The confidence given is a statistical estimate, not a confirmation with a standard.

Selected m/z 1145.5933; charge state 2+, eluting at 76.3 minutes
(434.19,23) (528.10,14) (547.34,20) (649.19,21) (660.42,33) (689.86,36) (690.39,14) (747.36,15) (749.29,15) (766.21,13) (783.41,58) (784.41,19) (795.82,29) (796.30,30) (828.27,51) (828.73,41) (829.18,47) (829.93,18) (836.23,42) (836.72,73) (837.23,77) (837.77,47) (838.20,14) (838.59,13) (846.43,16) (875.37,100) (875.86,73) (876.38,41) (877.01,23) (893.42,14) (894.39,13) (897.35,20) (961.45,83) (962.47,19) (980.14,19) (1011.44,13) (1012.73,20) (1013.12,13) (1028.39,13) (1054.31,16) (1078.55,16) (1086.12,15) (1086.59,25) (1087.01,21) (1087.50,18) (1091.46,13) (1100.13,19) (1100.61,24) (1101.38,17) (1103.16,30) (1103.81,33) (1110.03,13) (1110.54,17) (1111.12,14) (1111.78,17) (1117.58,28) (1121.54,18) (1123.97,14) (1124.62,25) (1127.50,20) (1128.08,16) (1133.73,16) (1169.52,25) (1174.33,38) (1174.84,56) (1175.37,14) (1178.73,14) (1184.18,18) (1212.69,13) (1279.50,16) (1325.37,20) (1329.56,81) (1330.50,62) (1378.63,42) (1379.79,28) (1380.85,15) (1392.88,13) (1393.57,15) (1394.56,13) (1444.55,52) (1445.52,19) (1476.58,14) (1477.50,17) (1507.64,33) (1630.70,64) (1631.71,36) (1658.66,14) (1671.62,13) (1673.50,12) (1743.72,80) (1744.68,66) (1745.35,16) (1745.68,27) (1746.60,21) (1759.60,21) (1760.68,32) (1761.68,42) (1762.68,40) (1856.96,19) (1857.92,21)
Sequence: [TMTpro]-EILSVDC[Carbamidomethyl]SANNPAQAQLR
How sure: 99%
Mods: a TMTpro tag on the N-terminus and carbamidomethylation on C7 | Chemical formula: C89[13C]7H161N27[15N]2O33S | Calculated monoisotopic mass: 2289.1708 Da | Precursor mass error: +0.6 ppm | Share of listed intensity explained: 33% | Bonds covered: 10 of 17 | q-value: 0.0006 | Protein match: Clusterin (CLU, A0A5F7ZJ02) | Location: 347-364
Matched peaks: 434.19 b1 | 547.34 b2 | 660.42 b3 | 747.36 b4 | 783.41 y7 | 784.41 y7 M+1 | 846.43 b5 | 897.35 y8 | 961.45 b6 | 962.47 b6 M+1 | 1011.44 y9 | 1121.54 b7 | 1169.52 y11 | 1279.50 b9 | 1329.56 y12 | 1330.50 y12 M+1 | 1393.57 b10 | 1394.56 b10 M+1 | 1444.55 y13 | 1445.52 y13 M+1 | 1507.64 b11 | 1630.70 y15 | 1631.71 y15 M+1 | 1658.66 b13-NH3 | 1743.72 y16 | 1744.68 y16 M+1 | 1856.96 y17 or b15-H2O

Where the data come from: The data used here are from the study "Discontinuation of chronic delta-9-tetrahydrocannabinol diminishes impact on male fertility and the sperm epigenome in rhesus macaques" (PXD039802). Taxon: Macaca mulatta. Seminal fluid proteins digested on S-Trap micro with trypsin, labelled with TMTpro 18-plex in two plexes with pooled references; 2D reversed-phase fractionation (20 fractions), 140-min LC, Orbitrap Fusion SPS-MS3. Sample conditions: run type: fraction series; material: seminal fluid; mixed conditions: pre-THC, moderate THC, heavy THC and post-discontinuation samples plus pooled reference. The protease here was trypsin. Acquisition was done on Orbitrap Fusion. Fragments were measured at unit resolution, so match them within 0.5 m/z.